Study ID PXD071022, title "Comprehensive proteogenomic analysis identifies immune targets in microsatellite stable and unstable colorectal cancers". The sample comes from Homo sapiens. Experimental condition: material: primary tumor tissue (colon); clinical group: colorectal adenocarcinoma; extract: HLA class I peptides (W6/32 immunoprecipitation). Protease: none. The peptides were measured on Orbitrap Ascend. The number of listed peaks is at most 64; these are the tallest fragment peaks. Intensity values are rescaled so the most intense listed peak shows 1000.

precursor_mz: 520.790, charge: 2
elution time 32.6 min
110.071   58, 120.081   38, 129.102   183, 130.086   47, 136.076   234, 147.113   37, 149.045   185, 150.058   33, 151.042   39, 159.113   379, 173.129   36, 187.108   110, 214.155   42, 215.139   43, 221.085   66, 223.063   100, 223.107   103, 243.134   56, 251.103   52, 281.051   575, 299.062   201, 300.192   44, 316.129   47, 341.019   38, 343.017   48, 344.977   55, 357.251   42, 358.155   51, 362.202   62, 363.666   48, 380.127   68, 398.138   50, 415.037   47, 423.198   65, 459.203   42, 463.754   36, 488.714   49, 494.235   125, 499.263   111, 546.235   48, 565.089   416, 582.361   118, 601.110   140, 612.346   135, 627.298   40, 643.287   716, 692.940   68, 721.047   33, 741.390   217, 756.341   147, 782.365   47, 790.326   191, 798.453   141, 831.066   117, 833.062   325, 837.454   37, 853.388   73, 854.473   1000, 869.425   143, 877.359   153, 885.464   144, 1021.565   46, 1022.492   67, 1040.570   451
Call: SVLEIHSQK, probability 99%
Mods: none; Molecular formula: C45H77N13O15; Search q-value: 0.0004; Organism: Homo sapiens; Measured neutral mass: 1039.565 Da; Stretches of unproven order: S1-V2, S7-Q8
Fragment annotation:
y1 147.113
y3 362.202
y4 499.263
y5 612.346
y6 741.390
y7 854.473
b2 187.108
b3 300.192
y1-H2O 129.102
y1-NH3 130.086
y7-NH3 837.454
a2 159.113
prec 1040.570
immonium H 110.071
Looks chimeric with: YSM[+15.9949]PSTHAM (2+), giving y1 150.058, b2 251.103, y3 358.155, b3 398.138, y4 459.203, y5 546.235, y6 643.287, y7 790.326, y8 877.359